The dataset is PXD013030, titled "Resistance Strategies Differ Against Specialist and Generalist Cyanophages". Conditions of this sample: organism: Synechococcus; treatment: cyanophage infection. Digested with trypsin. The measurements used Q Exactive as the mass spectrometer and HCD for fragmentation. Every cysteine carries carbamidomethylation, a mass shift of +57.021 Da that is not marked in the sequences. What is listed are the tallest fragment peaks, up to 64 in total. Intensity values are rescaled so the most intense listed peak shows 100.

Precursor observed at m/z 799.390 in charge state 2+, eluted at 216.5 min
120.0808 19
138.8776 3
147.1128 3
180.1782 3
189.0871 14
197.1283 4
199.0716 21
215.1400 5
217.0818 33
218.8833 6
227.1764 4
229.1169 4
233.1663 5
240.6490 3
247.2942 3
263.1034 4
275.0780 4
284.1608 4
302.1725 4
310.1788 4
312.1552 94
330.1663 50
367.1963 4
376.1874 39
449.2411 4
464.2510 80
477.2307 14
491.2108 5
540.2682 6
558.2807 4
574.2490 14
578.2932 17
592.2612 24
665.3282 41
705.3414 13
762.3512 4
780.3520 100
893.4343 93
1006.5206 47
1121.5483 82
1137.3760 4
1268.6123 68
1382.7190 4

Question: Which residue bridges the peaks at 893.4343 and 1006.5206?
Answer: The spacing comes out at 113.0863. That corresponds to leucine or isoleucine (L/I), residue mass 113.0841.

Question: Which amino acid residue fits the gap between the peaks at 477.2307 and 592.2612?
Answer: The spacing of 115.0305 matches aspartate (D), whose residue mass is 115.0269.

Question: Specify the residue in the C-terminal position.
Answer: Lysine (K).

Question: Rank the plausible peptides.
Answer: DTLFDLLDSNPGYK
Assignment confidence: 99%

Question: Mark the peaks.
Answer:
y7	780.3520
b3-H2O	312.1552
y8	893.4343
y10	1121.5483
y4	464.2510
y11	1268.6123
b3	330.1663
y9	1006.5206
y6	665.3282
internal-LFD	376.1874
b2	217.0818
b5	592.2612
b2-H2O	199.0716
imm F	120.0808
y5	578.2932
b5-H2O	574.2490
a2	189.0871
b4	477.2307
b6	705.3414
internal-TL	215.1400
a3	302.1725
internal-FD	263.1034
y3	367.1963
y2	310.1788
internal-TL-H2O	197.1283
internal-DL	229.1169
internal-LL	227.1764
a4	449.2411
y1	147.1128